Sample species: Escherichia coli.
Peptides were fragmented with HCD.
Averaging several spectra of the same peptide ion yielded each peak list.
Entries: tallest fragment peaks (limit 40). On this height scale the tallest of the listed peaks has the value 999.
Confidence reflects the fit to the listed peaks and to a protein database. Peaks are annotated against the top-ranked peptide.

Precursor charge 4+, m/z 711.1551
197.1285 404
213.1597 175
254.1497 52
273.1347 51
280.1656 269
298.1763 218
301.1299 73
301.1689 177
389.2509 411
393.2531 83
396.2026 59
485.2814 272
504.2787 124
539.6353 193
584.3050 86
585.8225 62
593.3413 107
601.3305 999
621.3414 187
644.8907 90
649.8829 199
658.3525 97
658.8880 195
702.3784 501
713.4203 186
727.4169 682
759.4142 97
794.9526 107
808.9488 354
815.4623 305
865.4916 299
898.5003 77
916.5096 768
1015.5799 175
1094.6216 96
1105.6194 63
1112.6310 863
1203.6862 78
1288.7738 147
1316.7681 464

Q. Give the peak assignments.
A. 389.2509 = y3, 504.2787 = y4, 601.3305 = y5, 301.1689 = y5^2, 702.3784 = y6, 815.4623 = y7, 916.5096 = y8, 1015.5799 = y9, 1112.6310 = y10, 213.1597 = b2, 1203.6862 = b11, 1316.7681 = b12, 658.8880 = b12^2, 727.4169 = b13^2, 485.2814 = b13^3, 808.9488 = b14^2, 539.6353 = b14^3, 865.4916 = b15^2, 584.3050 = y5-NH3, 898.5003 = y8-H2O, 1094.6216 = y10-H2O, 593.3413 = b11-H2O^2, 649.8829 = b12-H2O^2, 1288.7738 = a12, 197.1285 = internal-PV, 273.1347 = internal-HY-CO, 280.1656 = internal-PVT-H2O, 298.1763 = internal-PVT, 301.1299 = internal-HY

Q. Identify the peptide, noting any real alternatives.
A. VIAHTLRPVESIHYLPVTLTPDTLR - very high

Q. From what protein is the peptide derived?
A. Hydroxycarboxylate dehydrogenase A (hcxA, P45579), residues 327 to 351.

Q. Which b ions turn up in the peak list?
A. b2, b11, b12, b13, b14 and b15.